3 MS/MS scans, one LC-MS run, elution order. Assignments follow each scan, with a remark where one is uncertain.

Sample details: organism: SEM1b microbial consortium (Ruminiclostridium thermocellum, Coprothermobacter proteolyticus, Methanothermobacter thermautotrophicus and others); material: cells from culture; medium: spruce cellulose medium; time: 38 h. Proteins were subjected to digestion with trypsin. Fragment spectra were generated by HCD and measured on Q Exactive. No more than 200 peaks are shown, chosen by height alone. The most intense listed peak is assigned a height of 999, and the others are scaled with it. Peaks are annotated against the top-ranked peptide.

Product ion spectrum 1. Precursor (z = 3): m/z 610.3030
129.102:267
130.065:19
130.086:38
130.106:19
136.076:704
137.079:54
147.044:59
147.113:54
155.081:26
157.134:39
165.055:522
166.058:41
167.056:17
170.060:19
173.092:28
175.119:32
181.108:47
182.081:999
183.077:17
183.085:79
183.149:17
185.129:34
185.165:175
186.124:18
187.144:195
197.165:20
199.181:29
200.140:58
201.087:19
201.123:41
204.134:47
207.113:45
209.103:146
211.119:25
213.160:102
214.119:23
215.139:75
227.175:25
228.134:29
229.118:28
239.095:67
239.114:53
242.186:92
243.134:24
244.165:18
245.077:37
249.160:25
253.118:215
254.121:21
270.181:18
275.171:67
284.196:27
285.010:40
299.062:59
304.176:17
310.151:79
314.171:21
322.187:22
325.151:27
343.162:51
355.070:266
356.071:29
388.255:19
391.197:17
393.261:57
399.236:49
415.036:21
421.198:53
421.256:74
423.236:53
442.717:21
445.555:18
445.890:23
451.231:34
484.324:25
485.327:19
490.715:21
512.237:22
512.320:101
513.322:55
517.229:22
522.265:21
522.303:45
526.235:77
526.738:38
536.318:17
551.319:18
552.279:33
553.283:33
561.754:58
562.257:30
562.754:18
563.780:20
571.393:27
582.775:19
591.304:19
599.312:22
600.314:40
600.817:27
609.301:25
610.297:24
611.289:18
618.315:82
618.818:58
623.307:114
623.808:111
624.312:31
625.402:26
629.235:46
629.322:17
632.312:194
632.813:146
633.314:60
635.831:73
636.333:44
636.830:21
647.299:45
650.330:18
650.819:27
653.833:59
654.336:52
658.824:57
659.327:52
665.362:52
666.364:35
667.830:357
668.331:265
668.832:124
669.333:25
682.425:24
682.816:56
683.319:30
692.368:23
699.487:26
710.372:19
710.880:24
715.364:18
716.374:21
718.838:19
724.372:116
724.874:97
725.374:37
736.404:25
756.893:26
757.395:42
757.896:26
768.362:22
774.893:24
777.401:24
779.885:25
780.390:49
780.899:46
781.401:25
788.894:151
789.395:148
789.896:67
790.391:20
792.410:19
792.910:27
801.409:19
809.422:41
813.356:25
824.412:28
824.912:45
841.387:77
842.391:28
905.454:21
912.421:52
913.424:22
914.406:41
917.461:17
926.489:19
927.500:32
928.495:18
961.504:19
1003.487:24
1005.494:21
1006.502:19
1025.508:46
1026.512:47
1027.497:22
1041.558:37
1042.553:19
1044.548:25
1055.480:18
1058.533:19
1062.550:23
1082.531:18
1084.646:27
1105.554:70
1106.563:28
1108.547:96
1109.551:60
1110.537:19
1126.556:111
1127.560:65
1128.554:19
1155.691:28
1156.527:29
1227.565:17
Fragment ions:
| m/z | ion |
|---|---|
| 182.081 | y1 |
| 253.118 | y2 |
| 213.160 | b2 |
| 284.196 | b3 |
| 421.256 | b4 |
| 522.303 | b5 |
| 841.387 | b8 |
| 421.198 | b8 2+ |
| 912.421 | b9 |
| 1025.508 | b10 |
| 1126.556 | b11 |
| 563.780 | b11 2+ |
| 632.312 | b12 2+ |
| 667.830 | b13 2+ |
| 724.372 | b14 2+ |
| 788.894 | b15 2+ |
| 824.412 | b16 2+ |
| 961.504 | b10-CH4SO |
| 1108.547 | b11-H2O |
| 623.307 | b12-H2O 2+ |
| 658.824 | b13-H2O 2+ |
| 715.364 | b14-H2O 2+ |
| 779.885 | b15-H2O 2+ |
| 185.165 | a2 |
| 393.261 | a4 |
| 157.134 | int(AL-CO) |
| 173.092 | int(EA-CO) |
| 181.108 | int(AH-CO) |
| 183.077 | int(EA-H2O) |
| 185.129 | int(AL) |
| 187.144 | int(LT-CO) |
| 201.087 | int(EA) |
| 209.103 | int(AH) |
| 211.119 | int(HT-CO) |
| 215.139 | int(LT) |
| 239.114 | int(HT) |
| 243.134 | int(IE) |
| 310.151 | int(AHT) |
| 314.171 | int(AIE) |
| 322.187 | int(HAI) |
| 423.236 | int(ALTH) |
| 451.231 | int(HAIE) |
| 136.076 | Y immonium |
| 137.079 | Y immonium isotope |
| 183.085 | y1 isotope |
| 254.121 | y2 isotope |
| 623.808 | b12-H2O 2+ isotope |
| 624.312 | b12-H2O 2+ 2nd isotope |
| 632.813 | b12 2+ isotope |
| 633.314 | b12 2+ 2nd isotope |
| 659.327 | b13-H2O 2+ isotope |
| 668.331 | b13 2+ isotope |
| 668.832 | b13 2+ 2nd isotope |
| 669.333 | b13 2+ 3rd isotope |
| 724.874 | b14 2+ isotope |
| 725.374 | b14 2+ 2nd isotope |
| 789.395 | b15 2+ isotope |
| 789.896 | b15 2+ 2nd isotope |
| 790.391 | b15 2+ 3rd isotope |
| 824.912 | b16 2+ isotope |
| 842.391 | b8 isotope |
| 913.424 | b9 isotope |
| 1026.512 | b10 isotope |
| 1109.551 | b11-H2O isotope |
| 1127.560 | b11 isotope |
| 1128.554 | b11 2nd isotope |
Top hit: LVAHTGM(+15.99)DALTHAIEAY
Estimated confidence: 99%
Lower-ranked matches: none in contention
PTMs: oxidation on M7 | Formula: C80H125N21O26S | Calculated monoisotopic mass: 1827.8825 Da | From protein: Alcohol dehydrogenase, class IV (SAMN05660923_02423, A0A1H3C944) | Species: Tepidimicrobium xylanilyticum

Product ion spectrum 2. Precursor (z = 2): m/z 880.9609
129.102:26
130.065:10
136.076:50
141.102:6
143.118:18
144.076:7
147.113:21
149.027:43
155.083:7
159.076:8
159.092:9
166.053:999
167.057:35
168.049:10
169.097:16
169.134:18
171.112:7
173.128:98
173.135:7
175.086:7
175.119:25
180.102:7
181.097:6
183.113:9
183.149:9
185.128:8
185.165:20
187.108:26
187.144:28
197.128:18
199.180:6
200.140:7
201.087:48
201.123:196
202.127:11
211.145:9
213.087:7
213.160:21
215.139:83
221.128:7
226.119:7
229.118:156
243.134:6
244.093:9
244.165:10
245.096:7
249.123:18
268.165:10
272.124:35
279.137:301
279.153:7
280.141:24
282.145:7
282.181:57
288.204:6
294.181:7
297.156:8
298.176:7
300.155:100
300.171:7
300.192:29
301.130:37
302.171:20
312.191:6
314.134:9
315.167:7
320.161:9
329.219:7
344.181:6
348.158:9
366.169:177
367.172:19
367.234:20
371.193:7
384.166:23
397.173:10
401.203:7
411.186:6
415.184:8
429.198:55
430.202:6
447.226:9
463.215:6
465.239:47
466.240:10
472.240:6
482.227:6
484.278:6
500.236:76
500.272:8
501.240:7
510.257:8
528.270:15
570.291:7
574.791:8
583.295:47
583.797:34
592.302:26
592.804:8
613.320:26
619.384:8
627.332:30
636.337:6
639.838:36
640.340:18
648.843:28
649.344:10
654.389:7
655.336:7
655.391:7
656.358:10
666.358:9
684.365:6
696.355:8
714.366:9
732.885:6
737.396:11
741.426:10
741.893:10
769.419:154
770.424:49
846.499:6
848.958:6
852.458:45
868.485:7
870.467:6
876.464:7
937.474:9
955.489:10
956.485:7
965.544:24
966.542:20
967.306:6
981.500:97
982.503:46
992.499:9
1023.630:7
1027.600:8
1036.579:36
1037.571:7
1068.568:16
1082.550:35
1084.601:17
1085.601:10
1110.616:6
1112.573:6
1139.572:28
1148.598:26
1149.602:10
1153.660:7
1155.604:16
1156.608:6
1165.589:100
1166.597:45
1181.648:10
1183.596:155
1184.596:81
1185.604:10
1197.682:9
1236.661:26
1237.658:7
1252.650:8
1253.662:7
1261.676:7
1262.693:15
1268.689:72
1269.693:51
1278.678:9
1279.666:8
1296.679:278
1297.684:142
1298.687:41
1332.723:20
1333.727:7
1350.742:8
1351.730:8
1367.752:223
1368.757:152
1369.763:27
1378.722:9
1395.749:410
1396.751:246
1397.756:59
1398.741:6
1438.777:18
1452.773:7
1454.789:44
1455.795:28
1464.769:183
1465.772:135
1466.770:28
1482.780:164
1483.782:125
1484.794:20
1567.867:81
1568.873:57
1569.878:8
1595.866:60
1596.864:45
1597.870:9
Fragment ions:
| m/z | ion |
|---|---|
| 166.053 | y1 |
| 279.137 | y2 |
| 366.169 | y3 |
| 465.239 | y4 |
| 992.499 | y9 |
| 1148.598 | y10 |
| 1261.676 | y11 |
| 1332.723 | y12 |
| 229.118 | b2 |
| 300.155 | b3 |
| 429.198 | b4 |
| 500.236 | b5 |
| 613.320 | b6 |
| 769.419 | b7 |
| 981.500 | b9 |
| 1082.550 | b10 |
| 1183.596 | b11 |
| 592.302 | b11 2+ |
| 1296.679 | b12 |
| 648.843 | b12 2+ |
| 1395.749 | b13 |
| 1482.780 | b14 |
| 741.893 | b14 2+ |
| 1595.866 | b15 |
| 215.139 | y2-CH4SO |
| 302.171 | y3-CH4SO |
| 348.158 | y3-H2O |
| 447.226 | y4-H2O |
| 1084.601 | y10-CH4SO |
| 1197.682 | y11-CH4SO |
| 1397.756 | y13-CH4SO |
| 282.145 | b3-H2O |
| 411.186 | b4-H2O |
| 482.227 | b5-H2O |
| 1165.589 | b11-H2O |
| 583.295 | b11-H2O 2+ |
| 1278.678 | b12-H2O |
| 639.838 | b12-H2O 2+ |
| 1378.722 | b13-NH3 |
| 1464.769 | b14-H2O |
| 732.885 | b14-H2O 2+ |
| 201.123 | a2 |
| 401.203 | a4 |
| 472.240 | a5 |
| 741.426 | a7 |
| 1155.604 | a11 |
| 1268.689 | a12 |
| 1367.752 | a13 |
| 1454.789 | a14 |
| 1567.867 | a15 |
| 848.958 | prec-CH4SO 2+ |
| 169.097 | int(VS-H2O) |
| 185.128 | int(LA) |
| 185.165 | int(LV-CO) |
| 187.108 | int(VS) |
| 201.087 | int(AE) |
| 213.087 | int(PD) |
| 213.160 | int(LV) |
| 272.124 | int(AEA) |
| 282.181 | int(LVS-H2O) |
| 300.192 | int(LVS) |
| 314.134 | int(PDT) |
| 415.184 | int(PDTT) |
| 528.270 | int(PDTTL) |
| 627.332 | int(PDTTLV) |
| 167.057 | y1 isotope |
| 202.127 | a2 isotope |
| 280.141 | y2 isotope |
| 367.172 | y3 isotope |
| 430.202 | b4 isotope |
| 466.240 | y4 isotope |
| 501.240 | b5 isotope |
| 583.797 | b11-H2O 2+ isotope |
| 592.804 | b11 2+ isotope |
| 640.340 | b12-H2O 2+ isotope |
| 649.344 | b12 2+ isotope |
| 770.424 | b7 isotope |
| 982.503 | b9 isotope |
| 1085.601 | y10-CH4SO isotope |
| 1149.602 | y10 isotope |
| 1156.608 | a11 isotope |
| 1166.597 | b11-H2O isotope |
| 1184.596 | b11 isotope |
| 1185.604 | b11 2nd isotope |
| 1269.693 | a12 isotope |
| 1297.684 | b12 isotope |
| 1298.687 | b12 2nd isotope |
| 1333.727 | y12 isotope |
| 1368.757 | a13 isotope |
| 1369.763 | a13 2nd isotope |
| 1396.751 | b13 isotope |
| 1455.795 | a14 isotope |
| 1465.772 | b14-H2O isotope |
| 1466.770 | b14-H2O 2nd isotope |
| 1483.782 | b14 isotope |
| 1484.794 | b14 2nd isotope |
| 1568.873 | a15 isotope |
| 1569.878 | a15 2nd isotope |
| 1596.864 | b15 isotope |
| 1597.870 | b15 2nd isotope |
Top hit: DLAEAIRPDTTLVSIM(+15.99)
Estimated confidence: 99%
Lower-ranked matches: none in contention
PTMs: oxidation on M16 | Formula: C75H129N19O27S | Calculated monoisotopic mass: 1759.9026 Da | From protein: Cysteine desulfurase IscS (iscS1, L7VQR6) | Species: Thermoclostridium stercorarium

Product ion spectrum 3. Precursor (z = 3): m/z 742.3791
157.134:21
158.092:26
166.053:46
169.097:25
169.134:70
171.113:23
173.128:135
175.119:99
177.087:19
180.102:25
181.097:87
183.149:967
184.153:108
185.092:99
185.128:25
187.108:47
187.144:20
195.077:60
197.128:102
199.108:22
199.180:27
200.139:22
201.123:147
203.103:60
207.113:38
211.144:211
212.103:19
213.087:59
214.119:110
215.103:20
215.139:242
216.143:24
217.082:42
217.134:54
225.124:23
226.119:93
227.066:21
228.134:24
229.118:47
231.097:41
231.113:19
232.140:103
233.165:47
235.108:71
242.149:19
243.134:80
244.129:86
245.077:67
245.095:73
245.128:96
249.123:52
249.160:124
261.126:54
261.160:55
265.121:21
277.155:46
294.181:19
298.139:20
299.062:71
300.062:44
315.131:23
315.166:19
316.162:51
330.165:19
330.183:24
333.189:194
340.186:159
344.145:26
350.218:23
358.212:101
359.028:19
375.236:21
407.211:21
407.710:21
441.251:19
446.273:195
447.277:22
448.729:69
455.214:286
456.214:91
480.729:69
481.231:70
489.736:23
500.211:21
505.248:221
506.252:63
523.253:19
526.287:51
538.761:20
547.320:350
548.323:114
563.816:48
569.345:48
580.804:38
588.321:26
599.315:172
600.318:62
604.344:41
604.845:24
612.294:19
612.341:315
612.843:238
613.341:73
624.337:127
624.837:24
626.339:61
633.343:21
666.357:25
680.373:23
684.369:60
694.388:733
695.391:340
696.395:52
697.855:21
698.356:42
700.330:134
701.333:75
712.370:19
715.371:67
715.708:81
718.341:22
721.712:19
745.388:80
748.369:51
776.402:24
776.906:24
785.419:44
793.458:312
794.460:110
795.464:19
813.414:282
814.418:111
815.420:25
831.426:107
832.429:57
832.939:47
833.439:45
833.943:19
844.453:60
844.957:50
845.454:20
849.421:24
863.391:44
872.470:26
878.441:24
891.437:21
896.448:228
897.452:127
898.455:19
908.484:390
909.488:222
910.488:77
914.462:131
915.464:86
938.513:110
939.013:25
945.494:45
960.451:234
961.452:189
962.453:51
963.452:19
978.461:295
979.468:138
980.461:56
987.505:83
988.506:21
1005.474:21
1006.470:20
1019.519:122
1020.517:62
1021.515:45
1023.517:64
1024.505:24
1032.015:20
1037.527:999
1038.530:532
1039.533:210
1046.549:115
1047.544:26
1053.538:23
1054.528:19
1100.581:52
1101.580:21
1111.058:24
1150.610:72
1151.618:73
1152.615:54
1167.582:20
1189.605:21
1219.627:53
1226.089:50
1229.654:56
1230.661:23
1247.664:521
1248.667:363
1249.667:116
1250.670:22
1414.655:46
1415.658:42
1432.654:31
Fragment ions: no ion series assigned
Top hit: no confident match